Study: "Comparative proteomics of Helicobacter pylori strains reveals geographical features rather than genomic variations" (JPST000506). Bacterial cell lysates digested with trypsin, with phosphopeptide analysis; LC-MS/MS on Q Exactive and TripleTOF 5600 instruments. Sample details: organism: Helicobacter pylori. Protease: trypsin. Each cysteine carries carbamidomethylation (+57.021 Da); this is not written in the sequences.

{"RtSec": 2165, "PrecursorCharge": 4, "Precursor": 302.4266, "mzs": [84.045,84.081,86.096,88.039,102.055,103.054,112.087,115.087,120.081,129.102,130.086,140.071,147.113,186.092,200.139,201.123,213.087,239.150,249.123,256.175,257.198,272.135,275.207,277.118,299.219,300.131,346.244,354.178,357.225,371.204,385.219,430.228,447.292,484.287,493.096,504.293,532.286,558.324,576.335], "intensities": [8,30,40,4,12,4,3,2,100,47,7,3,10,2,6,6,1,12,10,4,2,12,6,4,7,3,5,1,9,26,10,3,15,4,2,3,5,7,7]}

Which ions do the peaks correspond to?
{"84.045": "E-18 immonium", "84.081": "K-17 immonium", "86.096": "L/I immonium", "88.039": "D immonium", "102.055": "E immonium", "112.087": "R-17 immonium", "120.081": "b2-17^2", "129.102": "y1-18", "130.086": "y1-17", "147.113": "y1", "200.139": "AK internal", "239.150": "b2-17", "249.123": "FE-28 internal", "256.175": "b2", "257.198": "y2-18", "272.135": "RD internal", "275.207": "y2", "277.118": "FE internal", "346.244": "y3", "354.178": "b3-17", "371.204": "b3", "385.219": "RDL internal", "430.228": "ETAK internal", "447.292": "y4", "484.287": "b4", "532.286": "RDLF internal", "558.324": "y5-18", "576.335": "y5"}

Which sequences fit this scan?
VRDLFETAKK - 0.99

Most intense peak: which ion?
The signal at m/z 120.081 corresponds to b2-17^2, namely the first 2 residues (VR), charge 2+ after loss of ammonia.